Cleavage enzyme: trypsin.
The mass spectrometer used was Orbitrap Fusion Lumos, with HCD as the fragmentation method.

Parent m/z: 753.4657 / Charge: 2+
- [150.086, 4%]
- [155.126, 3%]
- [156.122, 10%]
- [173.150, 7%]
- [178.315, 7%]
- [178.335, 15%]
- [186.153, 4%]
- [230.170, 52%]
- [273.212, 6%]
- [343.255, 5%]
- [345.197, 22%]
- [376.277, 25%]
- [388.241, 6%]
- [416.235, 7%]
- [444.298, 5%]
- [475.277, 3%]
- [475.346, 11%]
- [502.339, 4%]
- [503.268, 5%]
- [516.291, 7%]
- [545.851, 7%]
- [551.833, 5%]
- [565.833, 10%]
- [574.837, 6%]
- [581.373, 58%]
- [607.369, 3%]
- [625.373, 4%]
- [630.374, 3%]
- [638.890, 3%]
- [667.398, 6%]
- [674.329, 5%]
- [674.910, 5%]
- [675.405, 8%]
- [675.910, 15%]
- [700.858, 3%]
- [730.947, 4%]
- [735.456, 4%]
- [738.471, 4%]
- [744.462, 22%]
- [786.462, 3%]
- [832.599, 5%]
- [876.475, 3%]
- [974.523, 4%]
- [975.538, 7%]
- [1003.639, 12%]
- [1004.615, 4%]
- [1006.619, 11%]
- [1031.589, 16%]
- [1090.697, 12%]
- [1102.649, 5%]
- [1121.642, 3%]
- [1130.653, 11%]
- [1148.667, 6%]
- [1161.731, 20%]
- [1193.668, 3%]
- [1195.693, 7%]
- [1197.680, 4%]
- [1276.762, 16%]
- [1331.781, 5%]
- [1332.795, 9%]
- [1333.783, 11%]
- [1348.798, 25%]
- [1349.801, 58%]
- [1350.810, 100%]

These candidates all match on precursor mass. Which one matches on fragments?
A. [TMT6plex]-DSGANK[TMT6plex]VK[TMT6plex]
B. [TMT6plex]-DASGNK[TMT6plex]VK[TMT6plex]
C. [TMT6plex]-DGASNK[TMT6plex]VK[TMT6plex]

[TMT6plex]-DASGNK[TMT6plex]VK[TMT6plex], candidate B.

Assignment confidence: almost certain, 98%
Marked peaks:
ion	m/z
tag ion	230.17
b1	345.20
y1	376.28
a2	388.24
b2	416.24
a3	475.28
y2	475.35
y5 2+	502.34
b3	503.27
b6 2+	516.29
y6 2+	545.85
b7 2+	565.83
y7 2+	581.37
b5	674.33
precursor-H2O 2+	744.46
y3	832.60
b6	1031.59
y6	1090.70
b7	1130.65
y7	1161.73